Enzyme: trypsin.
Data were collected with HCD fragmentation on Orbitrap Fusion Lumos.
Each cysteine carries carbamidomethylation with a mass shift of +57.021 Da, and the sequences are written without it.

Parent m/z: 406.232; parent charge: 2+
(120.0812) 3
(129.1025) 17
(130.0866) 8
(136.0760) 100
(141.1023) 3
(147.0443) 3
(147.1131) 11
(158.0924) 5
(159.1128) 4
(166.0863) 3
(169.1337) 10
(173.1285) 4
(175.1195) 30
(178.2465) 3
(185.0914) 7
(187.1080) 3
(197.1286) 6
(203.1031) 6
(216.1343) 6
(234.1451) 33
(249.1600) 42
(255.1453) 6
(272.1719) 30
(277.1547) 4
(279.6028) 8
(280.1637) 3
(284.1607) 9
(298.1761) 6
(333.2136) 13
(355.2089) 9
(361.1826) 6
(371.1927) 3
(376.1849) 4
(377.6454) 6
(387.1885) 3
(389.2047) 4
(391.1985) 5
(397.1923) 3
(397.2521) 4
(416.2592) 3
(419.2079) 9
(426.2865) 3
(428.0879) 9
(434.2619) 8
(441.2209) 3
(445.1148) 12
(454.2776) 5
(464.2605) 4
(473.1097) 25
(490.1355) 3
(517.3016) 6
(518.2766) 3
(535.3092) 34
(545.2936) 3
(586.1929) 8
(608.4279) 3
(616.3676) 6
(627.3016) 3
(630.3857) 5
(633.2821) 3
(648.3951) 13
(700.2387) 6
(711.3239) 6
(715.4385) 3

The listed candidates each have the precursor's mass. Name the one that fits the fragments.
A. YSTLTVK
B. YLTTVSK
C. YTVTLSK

Best fit: B
Totals of matched b and y ions: 2 for A, 7 for B and 3 for C.

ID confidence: secure, 99%
Assignments: 136.0760 imm(Y), 249.1600 a2, 535.3092 y5, 234.1451 y2, 129.1025 y1-H2O, 333.2136 y3, 648.3951 y6, 147.1131 y1, 434.2619 y4, 130.0866 y1-NH3, 185.0914 internal-TT-H2O, 216.1343 y2-H2O, 517.3016 y5-H2O, 203.1031 internal-TT, 630.3857 y6-H2O, 159.1128 internal-VS-CO, 389.2047 internal-TTVS, 277.1547 b2, 187.1080 internal-VS